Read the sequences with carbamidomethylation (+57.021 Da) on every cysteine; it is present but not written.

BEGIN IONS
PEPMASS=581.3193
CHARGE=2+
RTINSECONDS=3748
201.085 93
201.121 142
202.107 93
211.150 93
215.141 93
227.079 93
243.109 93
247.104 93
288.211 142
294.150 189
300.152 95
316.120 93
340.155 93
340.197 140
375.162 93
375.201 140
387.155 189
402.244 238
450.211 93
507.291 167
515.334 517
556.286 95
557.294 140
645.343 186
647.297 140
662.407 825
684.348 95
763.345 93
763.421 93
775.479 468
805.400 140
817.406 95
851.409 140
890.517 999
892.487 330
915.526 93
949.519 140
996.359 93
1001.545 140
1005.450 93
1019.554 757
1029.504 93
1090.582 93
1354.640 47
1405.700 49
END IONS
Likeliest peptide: AAEDLFINIR
Match confidence: very high, 99%
Calculated mass: 1160.6190 Da | Order not fixed by the main ion series: N8-R10
Peak identities: 375.20 = int(FIN), 387.16 = b4, 402.24 = y3, 515.33 = y4, 647.30 = b6, 662.41 = y5, 775.48 = y6, 890.52 = y7, 1001.55 = y8-H2O, 1019.55 = y8, 1090.58 = y9

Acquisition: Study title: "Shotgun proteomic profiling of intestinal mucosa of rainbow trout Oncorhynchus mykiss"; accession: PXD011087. The sample under study is from Oncorhynchus mykiss. The sample: material: posterior intestinal mucosa; treatment: Yersinia ruckeri biotype 1 (CSF007-82) bath exposure; time: 3 days post exposure; extract: FASP tryptic digest. Protease used: trypsin. Which instrument? TripleTOF 5600.